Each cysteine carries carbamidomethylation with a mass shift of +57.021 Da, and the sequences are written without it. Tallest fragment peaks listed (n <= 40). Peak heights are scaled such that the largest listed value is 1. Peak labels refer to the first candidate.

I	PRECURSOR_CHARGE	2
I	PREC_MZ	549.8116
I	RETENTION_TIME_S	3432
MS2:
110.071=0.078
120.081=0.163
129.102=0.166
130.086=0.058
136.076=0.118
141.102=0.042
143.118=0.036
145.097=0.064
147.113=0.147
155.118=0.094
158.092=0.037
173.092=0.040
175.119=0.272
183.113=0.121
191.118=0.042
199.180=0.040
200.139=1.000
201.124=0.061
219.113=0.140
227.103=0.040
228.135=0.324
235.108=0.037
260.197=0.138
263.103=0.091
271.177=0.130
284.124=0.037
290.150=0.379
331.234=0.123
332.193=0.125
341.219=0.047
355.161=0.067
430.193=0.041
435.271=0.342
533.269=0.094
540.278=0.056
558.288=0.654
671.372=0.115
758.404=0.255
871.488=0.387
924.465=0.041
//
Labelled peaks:
* 129.102 = y(1)-18
* 130.086 = y(1)-17
* 147.113 = y(1)
* 183.113 = int LS-18
* 200.139 = a(2)
* 201.124 = int LS
* 227.103 = int PE
* 228.135 = b(2)
* 284.124 = int PEG
* 332.193 = y(4)
* 341.219 = b(3)
* 355.161 = int PEGA
* 540.278 = y(6)-18
* 558.288 = y(6)
* 671.372 = y(7)
* 758.404 = y(8)
* 871.488 = y(9)
Candidates, best first:
- NILSLPEGAGK, 99%
Matched intensity: 59%
Backbone bonds with an ion: 6 of 10
Order not shown by the fragments: N1-I2, P6-E7, G8-G10

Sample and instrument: Digestion enzyme: trypsin. Acquisition details: instrument Orbitrap Exploris 480, fragmentation HCD.